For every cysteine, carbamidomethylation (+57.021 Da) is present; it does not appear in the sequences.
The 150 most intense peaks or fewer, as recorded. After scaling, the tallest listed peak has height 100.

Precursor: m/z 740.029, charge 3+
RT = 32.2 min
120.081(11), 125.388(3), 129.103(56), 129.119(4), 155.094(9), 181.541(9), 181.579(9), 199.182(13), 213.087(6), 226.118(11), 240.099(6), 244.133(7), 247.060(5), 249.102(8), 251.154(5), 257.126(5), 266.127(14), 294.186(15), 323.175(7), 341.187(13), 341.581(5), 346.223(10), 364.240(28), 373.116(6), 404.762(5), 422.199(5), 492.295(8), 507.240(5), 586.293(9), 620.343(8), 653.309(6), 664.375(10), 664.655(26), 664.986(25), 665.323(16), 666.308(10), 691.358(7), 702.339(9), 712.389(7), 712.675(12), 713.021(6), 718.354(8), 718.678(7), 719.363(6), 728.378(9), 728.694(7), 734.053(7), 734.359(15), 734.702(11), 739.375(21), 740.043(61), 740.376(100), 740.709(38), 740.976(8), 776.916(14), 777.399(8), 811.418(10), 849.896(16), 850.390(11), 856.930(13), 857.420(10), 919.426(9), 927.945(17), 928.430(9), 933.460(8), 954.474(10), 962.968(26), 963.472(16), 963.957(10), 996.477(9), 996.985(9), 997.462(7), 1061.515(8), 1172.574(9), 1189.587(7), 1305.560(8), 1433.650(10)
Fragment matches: 120.08 = immonium F; 199.18 = a2; 294.19 = y2; 341.19 = int PDK; 346.22 = b3-18; 364.24 = b3; 492.30 = b4; 664.66 = y17^3; 664.99 = y17^3 13C; 665.32 = y17^3 13C2; 666.31 = y5; 734.36 = parent-17^3; 740.04 = parent^3; 740.38 = parent^3 13C; 740.71 = parent^3 13C2; 776.92 = b14^2; 856.93 = b15^2; 919.43 = y16-17^2; 927.95 = y16^2; 962.97 = b17^2; 963.47 = b17^2 13C; 996.48 = y17^2; 996.99 = y17^2 13C
Peptide candidates:
#1 LLHQQAKFGRNGSDCPDKF	0.90
Molecular formula: C96H148N30O29S
Monoisotopic mass: 2217.0749 Da
Cleavages seen: 6 of 18
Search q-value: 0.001
Protein: Lactotransferrin (LTF, P02788)
Protein positions: 632-650
Neutral mass: 2217.065 Da

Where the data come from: The specimen is from Homo sapiens. Recorded for this sample: material: tear fluid; extract: endogenous peptides (10 kDa filtrate). These are peptides measured without any protease digest. Fragment spectra were generated by HCD and measured on Orbitrap Eclipse.